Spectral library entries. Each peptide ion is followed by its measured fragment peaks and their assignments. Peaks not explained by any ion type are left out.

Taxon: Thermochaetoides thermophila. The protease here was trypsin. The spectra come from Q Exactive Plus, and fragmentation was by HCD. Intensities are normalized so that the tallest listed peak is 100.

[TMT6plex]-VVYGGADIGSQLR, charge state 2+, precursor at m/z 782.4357
136.075; 9.9 imm Y
175.118; 30.6 y1
230.169; 83.9 tag ion
301.243; 40.1 a1
329.237; 79.4 b1
400.310; 9.4 a2
428.305; 52.1 b2
591.368; 20.7 b3
648.392; 8.4 b4
673.397; 100.0 y6
705.416; 8.2 b5
773.434; 10.4 parent-H2O++
773.937; 11.4 parent-H2O++ M+1
788.423; 7.5 y7
891.475; 85.6 b7
916.482; 11.0 y9
973.503; 46.3 y10
1004.559; 9.6 b8
1061.587; 9.6 b9
1136.565; 70.9 y11
1148.612; 8.3 b10
1235.634; 75.9 y12
1276.663; 9.0 b11
Match confidence: 99%

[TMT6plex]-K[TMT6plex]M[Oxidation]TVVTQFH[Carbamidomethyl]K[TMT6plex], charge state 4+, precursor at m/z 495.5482
110.071; 6.4 imm H
120.080; 15.7 imm F
230.170; 36.6 tag ion
285.681; 25.9 y2++
359.215; 7.4 y3++
359.253; 4.8 y1-NH3
376.275; 39.5 y1
467.793; 5.7 b4++
479.548; 100.0 parent-CH4SO++++
479.798; 91.4 parent-CH4SO++++ M+1
491.290; 3.6 parent-NH3++++
517.327; 7.8 b5++
567.850; 8.8 b6++
570.355; 32.1 y2
572.836; 7.8 y7++
614.849; 4.1 y8-NH3++
631.880; 11.6 b7++
717.425; 10.0 y3
Match confidence: 90%